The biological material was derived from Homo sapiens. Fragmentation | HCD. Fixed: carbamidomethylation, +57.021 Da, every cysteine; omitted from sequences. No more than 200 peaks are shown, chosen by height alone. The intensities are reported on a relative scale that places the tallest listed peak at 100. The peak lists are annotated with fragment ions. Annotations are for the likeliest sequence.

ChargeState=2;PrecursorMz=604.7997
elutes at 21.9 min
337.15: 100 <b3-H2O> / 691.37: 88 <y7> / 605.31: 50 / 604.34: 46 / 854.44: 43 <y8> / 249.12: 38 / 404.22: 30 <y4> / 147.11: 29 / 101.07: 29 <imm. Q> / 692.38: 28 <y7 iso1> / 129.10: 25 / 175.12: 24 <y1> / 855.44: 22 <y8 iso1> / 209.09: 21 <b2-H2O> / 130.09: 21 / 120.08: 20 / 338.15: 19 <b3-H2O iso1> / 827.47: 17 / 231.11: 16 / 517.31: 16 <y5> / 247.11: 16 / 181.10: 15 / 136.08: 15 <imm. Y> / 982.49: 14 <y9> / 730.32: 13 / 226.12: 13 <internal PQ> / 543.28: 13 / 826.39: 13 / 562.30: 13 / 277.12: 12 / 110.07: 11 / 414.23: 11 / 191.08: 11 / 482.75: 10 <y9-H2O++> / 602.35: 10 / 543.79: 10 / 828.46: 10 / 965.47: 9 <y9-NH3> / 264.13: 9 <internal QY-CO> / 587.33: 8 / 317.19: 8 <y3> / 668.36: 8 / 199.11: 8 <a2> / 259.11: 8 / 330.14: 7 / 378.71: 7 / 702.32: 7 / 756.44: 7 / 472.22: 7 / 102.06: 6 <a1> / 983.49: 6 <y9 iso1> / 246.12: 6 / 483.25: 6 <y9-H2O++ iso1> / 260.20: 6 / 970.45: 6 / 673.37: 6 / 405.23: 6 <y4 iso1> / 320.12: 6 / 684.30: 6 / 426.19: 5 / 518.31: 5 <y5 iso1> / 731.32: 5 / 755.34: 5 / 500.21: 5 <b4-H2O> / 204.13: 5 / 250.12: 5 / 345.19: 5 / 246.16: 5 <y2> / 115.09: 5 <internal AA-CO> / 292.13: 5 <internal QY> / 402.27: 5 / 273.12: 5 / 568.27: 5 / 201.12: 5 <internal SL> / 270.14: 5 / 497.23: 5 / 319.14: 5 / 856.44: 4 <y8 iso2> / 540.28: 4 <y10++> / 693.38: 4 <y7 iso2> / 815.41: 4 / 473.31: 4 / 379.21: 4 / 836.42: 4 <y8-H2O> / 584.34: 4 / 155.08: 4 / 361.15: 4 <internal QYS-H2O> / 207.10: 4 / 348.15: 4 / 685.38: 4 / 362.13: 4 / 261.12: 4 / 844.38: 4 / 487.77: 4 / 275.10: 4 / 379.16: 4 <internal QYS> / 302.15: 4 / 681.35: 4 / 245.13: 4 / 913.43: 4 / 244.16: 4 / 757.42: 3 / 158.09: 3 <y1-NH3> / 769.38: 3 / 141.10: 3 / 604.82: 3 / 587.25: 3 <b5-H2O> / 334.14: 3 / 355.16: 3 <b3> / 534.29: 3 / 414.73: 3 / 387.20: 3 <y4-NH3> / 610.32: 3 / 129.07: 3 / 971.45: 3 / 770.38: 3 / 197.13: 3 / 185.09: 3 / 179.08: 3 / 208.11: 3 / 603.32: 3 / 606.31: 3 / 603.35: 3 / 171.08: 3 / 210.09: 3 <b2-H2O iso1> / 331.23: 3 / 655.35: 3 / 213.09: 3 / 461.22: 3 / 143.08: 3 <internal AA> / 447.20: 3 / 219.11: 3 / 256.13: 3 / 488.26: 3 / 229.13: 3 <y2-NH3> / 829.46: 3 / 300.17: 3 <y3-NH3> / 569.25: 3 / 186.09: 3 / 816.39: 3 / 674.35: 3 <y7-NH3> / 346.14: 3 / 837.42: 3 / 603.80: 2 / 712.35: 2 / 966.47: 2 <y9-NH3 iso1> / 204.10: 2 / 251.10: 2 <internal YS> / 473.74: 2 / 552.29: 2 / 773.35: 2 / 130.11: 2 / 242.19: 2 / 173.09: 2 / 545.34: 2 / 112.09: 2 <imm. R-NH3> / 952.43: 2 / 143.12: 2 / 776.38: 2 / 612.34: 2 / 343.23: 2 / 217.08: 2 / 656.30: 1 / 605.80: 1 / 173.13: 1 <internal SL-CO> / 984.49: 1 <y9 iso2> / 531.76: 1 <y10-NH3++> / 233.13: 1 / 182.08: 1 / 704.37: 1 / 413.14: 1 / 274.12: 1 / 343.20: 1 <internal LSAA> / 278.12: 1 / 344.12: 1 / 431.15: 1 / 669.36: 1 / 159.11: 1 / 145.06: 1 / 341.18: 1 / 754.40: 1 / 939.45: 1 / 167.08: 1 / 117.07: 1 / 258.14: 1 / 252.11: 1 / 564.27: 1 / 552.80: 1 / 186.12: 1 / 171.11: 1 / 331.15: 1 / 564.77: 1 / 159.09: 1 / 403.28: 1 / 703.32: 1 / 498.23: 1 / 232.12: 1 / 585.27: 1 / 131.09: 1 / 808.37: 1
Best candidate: EPQYSSLSAAR (confidence 99%)
PTMs: none | Elemental formula: C51H81N15O19 | Calculated mass: 1207.5833 Da | Precursor mass error: +1.3 ppm | Matched intensity: 43% | Cleavages seen: 9 of 10 | Taxon: Homo sapiens | Order taken from the database: none